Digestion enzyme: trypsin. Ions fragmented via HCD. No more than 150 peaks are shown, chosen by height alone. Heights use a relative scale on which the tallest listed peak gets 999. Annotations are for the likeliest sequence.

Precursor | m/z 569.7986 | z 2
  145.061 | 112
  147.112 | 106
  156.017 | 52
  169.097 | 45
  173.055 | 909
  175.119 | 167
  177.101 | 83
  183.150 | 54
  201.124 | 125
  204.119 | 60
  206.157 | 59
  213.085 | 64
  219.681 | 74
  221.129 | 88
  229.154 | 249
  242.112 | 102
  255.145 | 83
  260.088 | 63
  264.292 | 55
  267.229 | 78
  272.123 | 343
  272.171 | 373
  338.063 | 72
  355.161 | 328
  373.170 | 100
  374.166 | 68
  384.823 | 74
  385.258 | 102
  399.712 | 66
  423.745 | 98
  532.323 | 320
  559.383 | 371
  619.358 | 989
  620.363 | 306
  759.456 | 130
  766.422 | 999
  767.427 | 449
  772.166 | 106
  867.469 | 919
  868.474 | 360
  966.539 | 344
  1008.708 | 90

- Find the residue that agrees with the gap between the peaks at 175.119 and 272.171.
  The difference is 97.052, which corresponds to proline (P), residue mass 97.053.

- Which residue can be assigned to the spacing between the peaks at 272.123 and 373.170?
  That is a gap of 101.047, so it matches threonine (T) (residue mass 101.048).

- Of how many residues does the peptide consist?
  Peptide length = 9 residues.

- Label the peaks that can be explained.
  175.119 is y1 +R, 272.171 is y2 +P, 385.258 is y3 +I, 532.323 is y4 +F, 619.358 is y5 +S, 766.422 is y6 +F, 867.469 is y7 +T, 966.539 is y8 +V, 173.055 is b1 +(carb)-E, 272.123 is b2 +V, 373.170 is b3 +T, 255.145 is y2-NH3, 355.161 is b3-H2O, 145.061 is a1, 201.124 is internal-VT, 620.363 is y5 isotope, 767.427 is y6 isotope, 868.474 is y7 isotope

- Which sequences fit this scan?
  {"(carb)-EVTFSFIPR": "99%"}

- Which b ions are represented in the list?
  b1, b2 and b3.

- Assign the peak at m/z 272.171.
  The ion observed at m/z 272.171 is y2. It represents the last 2 residues (PR), charge 1+.

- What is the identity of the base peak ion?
  You are looking at y6 at m/z 766.422, which corresponds to the last 6 residues (FSFIPR), charge 1+.